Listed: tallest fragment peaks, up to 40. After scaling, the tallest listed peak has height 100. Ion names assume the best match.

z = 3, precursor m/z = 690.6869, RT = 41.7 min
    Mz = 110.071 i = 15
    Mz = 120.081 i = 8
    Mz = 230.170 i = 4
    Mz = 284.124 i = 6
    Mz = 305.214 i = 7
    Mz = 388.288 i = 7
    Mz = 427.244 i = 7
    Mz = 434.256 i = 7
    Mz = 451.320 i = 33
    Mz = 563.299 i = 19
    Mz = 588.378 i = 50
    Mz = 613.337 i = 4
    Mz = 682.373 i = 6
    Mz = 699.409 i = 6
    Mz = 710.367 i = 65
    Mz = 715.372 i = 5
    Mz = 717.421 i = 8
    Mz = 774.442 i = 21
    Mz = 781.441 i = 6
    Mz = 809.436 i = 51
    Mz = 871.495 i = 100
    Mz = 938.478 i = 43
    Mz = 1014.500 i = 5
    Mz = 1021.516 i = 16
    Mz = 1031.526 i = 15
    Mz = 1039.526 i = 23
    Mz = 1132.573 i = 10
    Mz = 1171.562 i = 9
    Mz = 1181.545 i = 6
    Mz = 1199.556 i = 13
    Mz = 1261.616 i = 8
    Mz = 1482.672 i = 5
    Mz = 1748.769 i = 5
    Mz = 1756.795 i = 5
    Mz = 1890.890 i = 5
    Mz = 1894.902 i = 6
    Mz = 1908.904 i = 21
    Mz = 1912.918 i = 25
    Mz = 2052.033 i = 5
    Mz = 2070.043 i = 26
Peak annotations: y1 +K(tmtpro) 451.320; y2 +H 588.378; y3 +E 717.421; y4 +G 774.442; y5 +P 871.495; y6 +C(cam) 1031.526; y7 +T 1132.573; y8 +E 1261.616; b1 +(tmtpro)-E 434.256; b2 +E 563.299; b3 +F 710.367; b4 +V 809.436; b5 +E 938.478; b6 +T 1039.526; b7 +C(cam) 1199.556; b10 +PGE 1482.672; y3-H2O 699.409; y5-H2O^2 427.244; y6-NH3 1014.500; b6-H2O 1021.516; b7-H2O 1181.545; a3 682.373; a4 781.441; a7 1171.562; parent 2070.043; internal PGE 284.124; imm H 110.071; imm F 120.081; tag ion 305.214
Matches:
1) (tmtpro)-EEFVETC(cam)PGEHK(tmtpro) (0.99)
Molecular formula: C78[13C]14H142N18[15N]4O29S; Precursor error: +0.2 ppm; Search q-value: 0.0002; Protein: Microtubule-associated protein 2 (Map2, P15146); Protein positions: 1274-1285; Protein's organism: Rattus norvegicus; Precursor neutral mass: 2069.039 Da; Order not fixed by the main ion series: none

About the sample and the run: Material from Rattus norvegicus was analysed. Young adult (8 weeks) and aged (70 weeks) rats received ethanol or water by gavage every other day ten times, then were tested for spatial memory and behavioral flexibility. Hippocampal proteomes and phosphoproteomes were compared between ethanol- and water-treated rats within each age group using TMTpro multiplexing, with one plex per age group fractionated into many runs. Sample conditions: material: hippocampus; time: aged (70 weeks old at start); tmt mix: ethanol gavage and water gavage rats; fraction: 11. Enzymatic digestion was performed using trypsin. Instrument for these spectra: Q Exactive HF.